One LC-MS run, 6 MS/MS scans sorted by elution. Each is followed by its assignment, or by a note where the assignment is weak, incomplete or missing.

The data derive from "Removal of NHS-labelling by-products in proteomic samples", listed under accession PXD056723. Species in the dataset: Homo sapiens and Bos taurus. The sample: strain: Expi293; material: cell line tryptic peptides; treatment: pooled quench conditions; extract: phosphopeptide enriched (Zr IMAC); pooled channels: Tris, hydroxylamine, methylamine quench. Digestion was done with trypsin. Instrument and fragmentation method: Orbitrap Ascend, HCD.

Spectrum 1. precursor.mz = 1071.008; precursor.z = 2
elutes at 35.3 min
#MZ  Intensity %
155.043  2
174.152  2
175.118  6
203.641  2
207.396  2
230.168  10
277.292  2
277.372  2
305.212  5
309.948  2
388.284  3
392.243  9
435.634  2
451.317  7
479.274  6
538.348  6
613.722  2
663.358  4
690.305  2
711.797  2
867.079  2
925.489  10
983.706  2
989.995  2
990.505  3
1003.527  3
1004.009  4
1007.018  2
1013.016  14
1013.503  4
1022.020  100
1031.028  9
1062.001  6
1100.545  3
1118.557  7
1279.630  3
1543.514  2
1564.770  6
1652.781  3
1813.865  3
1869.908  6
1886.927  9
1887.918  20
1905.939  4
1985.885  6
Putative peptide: (+304.21)-SSPSTGS(+79.97)LDSGNESK(+304.21)
Estimated probability: 80%
Other possibilities: (+304.21)-SSPST(+79.97)GSLDSGNESK(+304.21), 20%
Positional isomers that this scan does not fully resolve.
Fragment ions (best match):
- precursor-H3PO4²⁺, 1022.020
- y6, 925.489
- b1, 392.243
- y1, 451.317
- b9-H3PO4, 1118.557
- y13-H3PO4, 1564.770
- b2, 479.274
- precursor-H2O²⁺, 1062.001
- y2, 538.348
- intact tag, 305.212
- b4, 663.358
- y10-H3PO4, 1279.630
- b8-H3PO4, 1003.527

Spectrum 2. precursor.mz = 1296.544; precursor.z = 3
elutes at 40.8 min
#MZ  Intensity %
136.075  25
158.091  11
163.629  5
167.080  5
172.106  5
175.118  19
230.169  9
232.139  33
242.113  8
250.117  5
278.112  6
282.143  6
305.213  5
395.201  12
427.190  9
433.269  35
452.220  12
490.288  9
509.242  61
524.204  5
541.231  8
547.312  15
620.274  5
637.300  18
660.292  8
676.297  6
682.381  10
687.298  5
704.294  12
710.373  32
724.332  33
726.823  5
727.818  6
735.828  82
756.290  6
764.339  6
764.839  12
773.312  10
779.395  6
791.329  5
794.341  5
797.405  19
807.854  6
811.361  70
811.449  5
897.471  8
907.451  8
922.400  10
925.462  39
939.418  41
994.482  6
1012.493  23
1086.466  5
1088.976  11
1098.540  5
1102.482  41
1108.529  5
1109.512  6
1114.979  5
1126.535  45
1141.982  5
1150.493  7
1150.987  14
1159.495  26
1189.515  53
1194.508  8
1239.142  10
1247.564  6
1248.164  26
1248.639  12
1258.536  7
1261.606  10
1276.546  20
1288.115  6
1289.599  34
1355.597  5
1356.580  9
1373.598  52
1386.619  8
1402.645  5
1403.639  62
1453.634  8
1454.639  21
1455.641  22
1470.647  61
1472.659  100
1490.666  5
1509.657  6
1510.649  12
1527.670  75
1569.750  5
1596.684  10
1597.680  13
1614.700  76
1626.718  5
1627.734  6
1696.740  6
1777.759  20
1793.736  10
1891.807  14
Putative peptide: (+304.21)-QGGYSQSNYNS(+79.97)PGSGQNYSGPPSSYQSSQGGYGR
Estimated probability: 60%
Other possibilities: (+304.21)-QGGYSQSNYNSPGS(+79.97)GQNYSGPPSSYQSSQGGYGR, 35%
Positional isomers that this scan does not fully resolve.
Fragment ions (best match):
- b11-H3PO4, 1472.659
- y14²⁺, 735.828
- y16, 1614.700
- y15, 1527.670
- y8, 811.361
- b10, 1403.639
- y5, 509.242
- y14, 1470.647
- y11, 1189.515
- y13, 1373.598
- b8, 1126.535
- y9, 939.418
- y10, 1102.482
- b6, 925.462
- b1, 433.269
- b9, 1289.599
- y2, 232.139
- y7, 724.332
- b4, 710.373
- y23²⁺, 1159.495
- immonium Y, 136.075
- b7, 1012.493
- y17, 1777.759
- y12, 1276.546
- b5, 797.405
- y1, 175.118
- y6, 637.300
- b3, 547.312
- y18, 1891.807
- y23-NH3²⁺, 1150.987
- y16-NH3, 1597.680
- y4, 452.220
- y3, 395.201
- y15-NH3, 1510.649
- y1-NH3, 158.091
- b14-H2O, 1793.736
- a4, 682.381
- y16-H2O, 1596.684
- a9, 1261.606
- y9-NH3, 922.400
- y13-NH3, 1356.580
- b2, 490.288
- int. PGSGQ, 427.190
- int. PGSGQN, 541.231
- a6, 897.471
- y14-NH3, 1453.634
- b10-NH3, 1386.619
- b6-H2O, 907.451
- int. PPSSYQ, 660.292
- int. PGS, 242.113
- y12-H2O, 1258.536
- y23-H2O²⁺, 1150.493
- b7-H2O, 994.482
- y16²⁺, 807.854
- y15²⁺, 764.339
- int. NY, 278.112
- y15-H2O, 1509.657
- int. PPS, 282.143
- b5-H2O, 779.395
- b8-NH3, 1109.512
- b8-H2O, 1108.529
- int. NY-CO, 250.117
- y13²⁺, 687.298
- y14-H2O²⁺, 726.823
- a8, 1098.540
- intact tag, 305.213
- y8-NH3, 794.341
- y6-NH3, 620.274
- y13-H2O, 1355.597

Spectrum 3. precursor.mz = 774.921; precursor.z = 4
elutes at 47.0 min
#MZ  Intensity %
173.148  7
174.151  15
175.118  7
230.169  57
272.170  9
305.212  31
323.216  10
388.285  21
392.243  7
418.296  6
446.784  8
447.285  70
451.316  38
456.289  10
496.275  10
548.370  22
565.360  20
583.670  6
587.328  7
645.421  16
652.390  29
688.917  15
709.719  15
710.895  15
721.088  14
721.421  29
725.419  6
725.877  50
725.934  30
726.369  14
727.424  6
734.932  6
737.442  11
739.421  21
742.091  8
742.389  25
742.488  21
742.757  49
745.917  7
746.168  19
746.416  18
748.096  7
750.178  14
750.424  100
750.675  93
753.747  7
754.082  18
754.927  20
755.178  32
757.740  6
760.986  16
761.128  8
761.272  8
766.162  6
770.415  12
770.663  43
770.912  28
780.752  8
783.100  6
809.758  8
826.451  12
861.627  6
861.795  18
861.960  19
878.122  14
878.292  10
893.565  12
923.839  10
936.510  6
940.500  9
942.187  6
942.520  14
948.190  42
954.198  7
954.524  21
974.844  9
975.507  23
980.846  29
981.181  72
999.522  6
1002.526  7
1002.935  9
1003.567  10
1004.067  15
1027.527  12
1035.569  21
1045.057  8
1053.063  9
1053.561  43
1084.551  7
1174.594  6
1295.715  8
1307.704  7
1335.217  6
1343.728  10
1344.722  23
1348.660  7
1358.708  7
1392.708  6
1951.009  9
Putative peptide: (+304.21)-SK(+304.21)S(+79.97)PEK(+304.21)VSSFSNSSSNK(+304.21)
Estimated probability: 98%
Other possibilities: none
Fragment ions:
- precursor-H3PO4⁴⁺, 750.424
- precursor-H3PO4⁴⁺+i, 750.675
- b3-H3PO4²⁺, 447.285
- precursor-NH3⁴⁺, 770.663
- y14²⁺, 1053.561
- y1, 451.316
- intact tag, 305.212
- y3, 652.390
- precursor-NH3⁴⁺+i, 770.912
- b10²⁺, 1035.569
- y4, 739.421
- y2, 565.360
- y7, 1027.527
- precursor-H2O⁴⁺, 770.415
- y5, 826.451
- b3-H3PO4, 893.565
- b3²⁺, 496.275
- y6, 940.500
- y14-NH3²⁺, 1045.057
- b1, 392.243
- y10, 1348.660
- b7³⁺, 583.670
- b12³⁺, 757.740
- y8, 1174.594

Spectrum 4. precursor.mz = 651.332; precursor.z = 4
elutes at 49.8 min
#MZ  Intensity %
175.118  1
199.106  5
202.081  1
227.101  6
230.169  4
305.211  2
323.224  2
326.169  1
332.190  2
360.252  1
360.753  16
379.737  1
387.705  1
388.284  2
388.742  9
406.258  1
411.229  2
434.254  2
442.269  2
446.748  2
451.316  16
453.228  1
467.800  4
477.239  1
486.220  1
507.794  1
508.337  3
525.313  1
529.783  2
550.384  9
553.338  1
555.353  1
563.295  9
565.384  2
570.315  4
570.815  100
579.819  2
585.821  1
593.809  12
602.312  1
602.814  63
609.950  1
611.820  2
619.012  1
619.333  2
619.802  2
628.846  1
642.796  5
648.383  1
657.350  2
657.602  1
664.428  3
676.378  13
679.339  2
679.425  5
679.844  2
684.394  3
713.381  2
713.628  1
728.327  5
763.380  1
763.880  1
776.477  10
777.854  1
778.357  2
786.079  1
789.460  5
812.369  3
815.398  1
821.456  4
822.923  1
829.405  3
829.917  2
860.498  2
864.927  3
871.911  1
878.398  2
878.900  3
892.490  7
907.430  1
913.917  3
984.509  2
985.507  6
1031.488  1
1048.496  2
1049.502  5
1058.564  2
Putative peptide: (+304.21)-HLEHAPS(+79.97)PSDVSNAPEVK(+304.21)
Estimated probability: 95%
Other possibilities: none
Fragment ions:
- y1, 451.316
- y4, 776.477
- y2, 550.384
- y4²⁺, 388.742
- b5, 892.490
- b10²⁺, 728.327
- y3, 679.425
- b4, 821.456
- b13²⁺+i, 878.900
- b12-H2O²⁺, 812.369
- b14²⁺, 913.917
- b14-H3PO4²⁺, 864.927
- b13-H3PO4²⁺, 829.405
- b3, 684.394
- b1, 442.269
- b7-H3PO4²⁺, 529.783
- intact tag, 305.211
- b13²⁺, 878.398
- b5²⁺, 446.748
- b11²⁺+i, 778.357
- b10-H3PO4²⁺+i, 679.844
- b7-H3PO4, 1058.564
- b4²⁺, 411.229
- b10-H3PO4²⁺, 679.339
- b11²⁺, 777.854
- b2, 555.353
- y4-H2O²⁺, 379.737
- int. PEV, 326.169

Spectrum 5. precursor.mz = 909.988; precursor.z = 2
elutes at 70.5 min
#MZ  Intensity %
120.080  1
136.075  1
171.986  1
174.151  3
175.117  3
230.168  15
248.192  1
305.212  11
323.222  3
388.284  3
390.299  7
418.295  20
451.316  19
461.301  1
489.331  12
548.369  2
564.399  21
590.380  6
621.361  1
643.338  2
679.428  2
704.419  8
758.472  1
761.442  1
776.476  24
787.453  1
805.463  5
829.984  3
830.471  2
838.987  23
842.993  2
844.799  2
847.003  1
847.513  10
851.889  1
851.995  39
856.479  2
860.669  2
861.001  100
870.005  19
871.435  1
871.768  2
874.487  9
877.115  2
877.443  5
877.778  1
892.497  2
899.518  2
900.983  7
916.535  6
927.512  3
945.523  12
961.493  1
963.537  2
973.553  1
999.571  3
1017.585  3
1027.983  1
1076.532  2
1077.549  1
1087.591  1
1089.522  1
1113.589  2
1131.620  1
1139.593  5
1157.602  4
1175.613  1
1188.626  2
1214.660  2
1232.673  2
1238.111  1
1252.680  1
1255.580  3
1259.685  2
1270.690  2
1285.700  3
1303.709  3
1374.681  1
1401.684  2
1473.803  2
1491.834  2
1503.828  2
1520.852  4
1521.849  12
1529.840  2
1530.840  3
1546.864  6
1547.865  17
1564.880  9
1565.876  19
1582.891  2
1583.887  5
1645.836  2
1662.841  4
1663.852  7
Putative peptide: (+304.21)-LATNTS(+79.97)APDLK(+304.21)
Estimated probability: 99%
Other possibilities: none
Fragment ions:
- precursor-H3PO4²⁺, 861.001
- y4, 776.476
- y2, 564.399
- b1, 418.295
- y1, 451.316
- b7-H3PO4, 945.523
- b2, 489.331
- intact tag, 305.212
- y5, 847.513
- b6-H3PO4, 874.487
- b4, 704.419
- precursor-H2O²⁺, 900.983
- a1, 390.299
- y6-H3PO4, 916.535
- b3, 590.380
- b5, 805.463
- b9-H3PO4, 1157.602
- y10-H3PO4, 1303.709
- y7-H3PO4, 1017.585
- b9, 1255.580
- y9-H3PO4, 1232.673
- y3, 679.428
- y10, 1401.684
- b10-H3PO4, 1270.690
- b5-H2O, 787.453
- y4-H2O, 758.472
- y8-H3PO4, 1131.620

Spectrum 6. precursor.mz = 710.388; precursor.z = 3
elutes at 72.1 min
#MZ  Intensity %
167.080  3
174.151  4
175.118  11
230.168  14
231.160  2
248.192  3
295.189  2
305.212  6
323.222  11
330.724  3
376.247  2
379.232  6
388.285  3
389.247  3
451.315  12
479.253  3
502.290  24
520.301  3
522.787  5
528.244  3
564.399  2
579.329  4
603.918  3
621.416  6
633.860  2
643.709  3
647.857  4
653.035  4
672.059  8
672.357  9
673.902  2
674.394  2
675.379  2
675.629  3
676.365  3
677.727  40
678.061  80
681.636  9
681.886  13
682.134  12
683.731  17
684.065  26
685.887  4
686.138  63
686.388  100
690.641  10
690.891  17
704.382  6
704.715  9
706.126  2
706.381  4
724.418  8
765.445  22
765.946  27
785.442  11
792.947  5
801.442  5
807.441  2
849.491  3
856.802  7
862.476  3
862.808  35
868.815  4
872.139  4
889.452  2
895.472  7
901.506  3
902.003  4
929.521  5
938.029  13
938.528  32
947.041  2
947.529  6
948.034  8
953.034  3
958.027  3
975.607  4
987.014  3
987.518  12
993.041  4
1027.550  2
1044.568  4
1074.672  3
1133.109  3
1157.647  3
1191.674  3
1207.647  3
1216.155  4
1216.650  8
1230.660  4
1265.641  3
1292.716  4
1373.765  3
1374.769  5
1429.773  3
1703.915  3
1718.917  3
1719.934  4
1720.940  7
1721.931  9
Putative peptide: (+304.21)-AGS(+79.97)PSRDVGPSLGLK(+304.21)
Estimated probability: 95%
Other possibilities: (+304.21)-AGSPS(+79.97)RDVGPSLGLK(+304.21), 5%
Positional isomers that this scan does not fully resolve.
Fragment ions (best match):
- precursor-H3PO4³⁺+i, 678.061
- precursor-H3PO4³⁺, 677.727
- y12²⁺+i, 765.946
- b3-H3PO4, 502.290
- y12²⁺, 765.445
- y1, 451.315
- precursor-NH3³⁺, 704.715
- y3, 621.416
- precursor-H2O³⁺, 704.382
- intact tag, 305.212
- y7, 975.607
- y8, 1074.672
- b7²⁺, 528.244
- b7-H3PO4²⁺, 479.253
- b1, 376.247
- y2, 564.399